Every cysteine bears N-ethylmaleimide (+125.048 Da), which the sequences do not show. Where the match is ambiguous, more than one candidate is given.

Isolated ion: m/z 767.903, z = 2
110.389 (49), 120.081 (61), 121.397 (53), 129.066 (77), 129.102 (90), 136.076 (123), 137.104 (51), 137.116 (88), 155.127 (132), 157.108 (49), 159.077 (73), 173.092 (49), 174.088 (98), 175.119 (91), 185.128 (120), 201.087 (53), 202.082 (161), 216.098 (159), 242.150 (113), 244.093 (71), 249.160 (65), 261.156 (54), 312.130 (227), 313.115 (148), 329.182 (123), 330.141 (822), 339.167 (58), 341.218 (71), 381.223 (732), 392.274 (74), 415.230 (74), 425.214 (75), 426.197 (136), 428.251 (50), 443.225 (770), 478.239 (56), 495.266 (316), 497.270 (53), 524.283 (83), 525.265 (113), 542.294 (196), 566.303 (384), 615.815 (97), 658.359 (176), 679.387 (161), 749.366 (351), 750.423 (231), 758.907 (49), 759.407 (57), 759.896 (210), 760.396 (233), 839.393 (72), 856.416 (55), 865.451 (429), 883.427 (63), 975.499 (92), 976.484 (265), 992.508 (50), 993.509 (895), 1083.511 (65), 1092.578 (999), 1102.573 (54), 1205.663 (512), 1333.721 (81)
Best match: NSQLVQDAIANPEK[Label:13C(6)15N(2)], probability 99%
Molecular formula: C58[13C]6H107N17[15N]2O24
Monoisotopic mass: 1533.7878 Da
Cleavages seen: 11 of 13
Source protein: alpha-glucosidase (CD98hc, A0A0B4KGE4)
Residues: 259-272
Protein's organism: Drosophila melanogaster
Residues the ladder does not order: N1-S2, P12-E13
Assigned peaks:
110.389 49 n/a
120.081 61 n/a
121.397 53 n/a
129.066 77 n/a
129.102 90 n/a
136.076 123 n/a
137.104 51 n/a
137.116 88 y1-H2O
155.127 132 y1
157.108 49 n/a
159.077 73 n/a
173.092 49 n/a
174.088 98 a2
175.119 91 n/a
185.128 120 int(AI)
201.087 53 n/a
202.082 161 b2
216.098 159 int(SQ)
242.150 113 int(QL)
244.093 71 int(QD)
249.160 65 n/a
261.156 54 n/a
312.130 227 b3-H2O
313.115 148 b3-NH3
329.182 123 int(SQL)
330.141 822 b3
339.167 58 n/a
341.218 71 int(QLV)
381.223 732 y3
392.274 74 n/a
415.230 74 a4
425.214 75 b4-H2O
426.197 136 b4-NH3
428.251 50 int(SQLV)
443.225 770 b4
478.239 56 y4-NH3
495.266 316 y4
497.270 53 n/a
524.283 83 b5-H2O
525.265 113 b5-NH3
542.294 196 b5
566.303 384 y5
615.815 97 n/a
658.359 176 y12-H2O++
679.387 161 y6
749.366 351 n/a
750.423 231 y7
758.907 49 n/a
759.407 57 n/a
759.896 210 n/a
760.396 233 n/a
839.393 72 b8-NH3
856.416 55 b8
865.451 429 y8
883.427 63 n/a
975.499 92 y9-H2O
976.484 265 y9-NH3
992.508 50 n/a
993.509 895 y9
1083.511 65 n/a
1092.578 999 y10
1102.573 54 n/a
1205.663 512 y11
1333.721 81 y12

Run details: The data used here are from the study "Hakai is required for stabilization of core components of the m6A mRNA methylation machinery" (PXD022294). Origin (species): Drosophila melanogaster. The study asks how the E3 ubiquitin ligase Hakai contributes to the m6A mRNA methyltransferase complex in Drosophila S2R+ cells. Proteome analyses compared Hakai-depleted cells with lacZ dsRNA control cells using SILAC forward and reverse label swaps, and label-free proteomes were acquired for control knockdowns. Proteolysis was carried out with trypsin. Acquired on Q Exactive Plus with HCD.